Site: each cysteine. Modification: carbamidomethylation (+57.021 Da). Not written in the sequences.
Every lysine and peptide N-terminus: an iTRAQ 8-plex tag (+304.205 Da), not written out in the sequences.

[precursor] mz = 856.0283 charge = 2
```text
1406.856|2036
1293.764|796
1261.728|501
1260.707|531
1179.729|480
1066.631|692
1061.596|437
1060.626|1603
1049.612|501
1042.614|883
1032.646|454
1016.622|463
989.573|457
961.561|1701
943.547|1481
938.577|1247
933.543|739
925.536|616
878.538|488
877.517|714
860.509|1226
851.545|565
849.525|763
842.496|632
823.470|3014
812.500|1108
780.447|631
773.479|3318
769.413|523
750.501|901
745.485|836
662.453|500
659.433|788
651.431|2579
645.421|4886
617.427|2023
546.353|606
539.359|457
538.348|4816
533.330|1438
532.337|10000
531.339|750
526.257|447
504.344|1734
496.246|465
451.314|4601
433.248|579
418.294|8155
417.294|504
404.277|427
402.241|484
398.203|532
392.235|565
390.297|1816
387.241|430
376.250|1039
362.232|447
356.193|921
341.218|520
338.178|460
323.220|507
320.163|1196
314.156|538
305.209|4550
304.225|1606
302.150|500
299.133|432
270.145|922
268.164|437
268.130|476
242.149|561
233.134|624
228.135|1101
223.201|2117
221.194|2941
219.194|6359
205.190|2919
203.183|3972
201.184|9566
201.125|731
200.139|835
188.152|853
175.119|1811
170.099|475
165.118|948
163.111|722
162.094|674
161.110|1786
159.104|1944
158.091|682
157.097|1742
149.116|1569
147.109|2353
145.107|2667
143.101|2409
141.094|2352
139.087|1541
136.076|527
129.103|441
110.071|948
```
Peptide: LNIQSTVLSK
Reliability: very strong, 99%
Modifications: only the fixed ones | Molecular formula: C62[13C]14H135N19[15N]2O22 | Calculated mass: 1710.0501 Da | Error: -4.7 ppm | Backbone bonds with an ion: 9 of 9 | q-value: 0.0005 | From protein: glutamine--tRNA ligase (PTTT1_LOCUS32853, A0A8J9X464) | Position in protein: 249-258 | Taxon: Phaeodactylum tricornutum | Observed mass: 1710.042 Da
Labelled peaks:
mz,ion
451.314,y1
538.348,y2
651.431,y3
750.501,y4
851.545,y5
938.577,y6
1066.631,y7
1179.729,y8
1293.764,y9
418.294,b1
532.337,b2
645.421,b3
773.479,b4
860.509,b5
961.561,b6
1060.626,b7
1049.612,y7-NH3
842.496,b5-H2O
943.547,b6-H2O
1042.614,b7-H2O
390.297,a1
504.344,a2
617.427,a3
745.485,a4
356.193,internal-NIQ
305.209,tag ion

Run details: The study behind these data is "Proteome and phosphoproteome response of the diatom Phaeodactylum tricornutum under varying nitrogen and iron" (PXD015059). Sample: Phaeodactylum tricornutum. The sample: material: cells. The sample was digested using trypsin. Analysis was carried out on LTQ Orbitrap Velos.